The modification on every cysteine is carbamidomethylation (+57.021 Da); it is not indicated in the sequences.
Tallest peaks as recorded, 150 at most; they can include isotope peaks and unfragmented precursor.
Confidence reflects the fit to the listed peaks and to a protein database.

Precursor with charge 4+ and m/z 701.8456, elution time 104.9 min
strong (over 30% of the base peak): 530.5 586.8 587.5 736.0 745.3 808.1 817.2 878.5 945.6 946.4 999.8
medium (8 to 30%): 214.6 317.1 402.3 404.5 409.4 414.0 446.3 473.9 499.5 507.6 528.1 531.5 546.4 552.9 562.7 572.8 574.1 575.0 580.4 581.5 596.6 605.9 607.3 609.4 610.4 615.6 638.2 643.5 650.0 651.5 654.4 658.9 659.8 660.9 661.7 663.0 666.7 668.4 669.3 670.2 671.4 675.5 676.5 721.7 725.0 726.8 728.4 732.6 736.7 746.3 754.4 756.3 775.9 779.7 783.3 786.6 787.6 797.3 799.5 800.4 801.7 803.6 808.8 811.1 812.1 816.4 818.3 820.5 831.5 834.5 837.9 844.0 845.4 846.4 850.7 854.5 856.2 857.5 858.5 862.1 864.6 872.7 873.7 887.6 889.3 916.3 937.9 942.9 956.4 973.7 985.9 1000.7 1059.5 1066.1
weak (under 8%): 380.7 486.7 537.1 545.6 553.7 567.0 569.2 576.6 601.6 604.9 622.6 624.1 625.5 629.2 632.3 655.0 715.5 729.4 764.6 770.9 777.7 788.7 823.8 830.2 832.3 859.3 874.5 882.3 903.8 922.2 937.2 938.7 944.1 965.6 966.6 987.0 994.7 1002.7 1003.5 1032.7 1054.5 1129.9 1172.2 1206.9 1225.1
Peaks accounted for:
409.4,b7 2+
446.3,y4
530.5,b9 2+
586.8,b10 2+
675.5,y6
676.5,y6 isotope
736.0,b13 2+
803.6,y7
808.1,y16-H2O 2+
817.2,y16 2+ or b7
945.6,y9
946.4,b8
994.7,y19 2+
1032.7,y10
1059.5,b9
Rank 1: HHQEEVGELLGQIQSSSAAQTQAEAR
Estimated probability: 99%
Runners-up: none in contention
Modifications: none | Chemical formula: C115H186N38O44 | Matched intensity: 24% | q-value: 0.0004 | Protein: Neurofilament heavy polypeptide (NEFH, A0AAA9TL86) | Organism: Bos taurus | Neutral mass: 2803.353 Da | Order not shown by the fragments: H1-G7, G11-I13, Q14-S16, T21-Q22, A23-R26

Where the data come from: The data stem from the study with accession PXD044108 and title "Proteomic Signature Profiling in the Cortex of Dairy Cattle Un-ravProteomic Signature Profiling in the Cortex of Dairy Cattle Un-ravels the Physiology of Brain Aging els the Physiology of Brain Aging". The biological material was derived from Bos taurus. Sample conditions: material: brain cortex; health: healthy; treatment: aged (16-24 years). The peptides come from proteins digested with trypsin. The peptide ions were fragmented by CID; the mass spectrometer was LTQ Orbitrap. Fragment masses are of low resolution, good to about 0.5 m/z.